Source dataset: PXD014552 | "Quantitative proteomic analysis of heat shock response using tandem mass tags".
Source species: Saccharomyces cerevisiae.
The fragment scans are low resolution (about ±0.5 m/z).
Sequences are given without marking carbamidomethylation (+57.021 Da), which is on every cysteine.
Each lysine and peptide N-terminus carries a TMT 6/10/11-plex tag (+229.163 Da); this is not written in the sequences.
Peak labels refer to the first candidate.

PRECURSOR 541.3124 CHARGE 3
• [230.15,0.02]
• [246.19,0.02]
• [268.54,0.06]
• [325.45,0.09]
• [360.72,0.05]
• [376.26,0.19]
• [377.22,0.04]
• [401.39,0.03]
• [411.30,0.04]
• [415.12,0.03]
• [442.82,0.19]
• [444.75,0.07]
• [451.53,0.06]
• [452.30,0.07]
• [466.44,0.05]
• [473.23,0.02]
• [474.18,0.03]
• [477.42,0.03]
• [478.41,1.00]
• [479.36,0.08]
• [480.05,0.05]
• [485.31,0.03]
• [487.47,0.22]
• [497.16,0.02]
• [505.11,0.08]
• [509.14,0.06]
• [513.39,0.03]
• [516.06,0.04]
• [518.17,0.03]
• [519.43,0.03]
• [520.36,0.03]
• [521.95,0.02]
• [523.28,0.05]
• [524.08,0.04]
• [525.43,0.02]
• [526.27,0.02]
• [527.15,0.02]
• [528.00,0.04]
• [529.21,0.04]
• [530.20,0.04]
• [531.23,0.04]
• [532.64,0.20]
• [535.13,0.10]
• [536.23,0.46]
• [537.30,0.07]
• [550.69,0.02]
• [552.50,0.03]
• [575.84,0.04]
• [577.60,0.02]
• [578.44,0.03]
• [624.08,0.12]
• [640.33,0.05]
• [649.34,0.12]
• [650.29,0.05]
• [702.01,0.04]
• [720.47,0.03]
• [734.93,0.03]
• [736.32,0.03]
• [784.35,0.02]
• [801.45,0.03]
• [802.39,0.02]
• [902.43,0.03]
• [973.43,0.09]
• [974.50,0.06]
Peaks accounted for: 325.45: y3 2+ | 376.26: y1 | 377.22: y1 iso1 | 411.30: y5 2+ | 442.82: b6-H2O 2+ | 478.41: b7-H2O 2+ | 487.47: b7 2+ | 536.23: y2 | 537.30: y2 iso1 | 624.08: b9 2+ | 649.34: y3 | 650.29: y3 iso1 | 720.47: y4 | 801.45: b5 | 902.43: b6 | 973.43: b7 | 974.50: b7 iso1
Suggested sequence: TIEEVTALCK, 0.99
Molecular formula: C65[13C]8H126N14[15N]2O22S
Monoisotopic mass: 1620.9162 Da
Mass error: -0.5 ppm
From protein: Phosphoribomutase (PRM15, Q03262)
Location: 29-38
Protein's organism: Saccharomyces cerevisiae
Residues the ladder does not order: T1-V5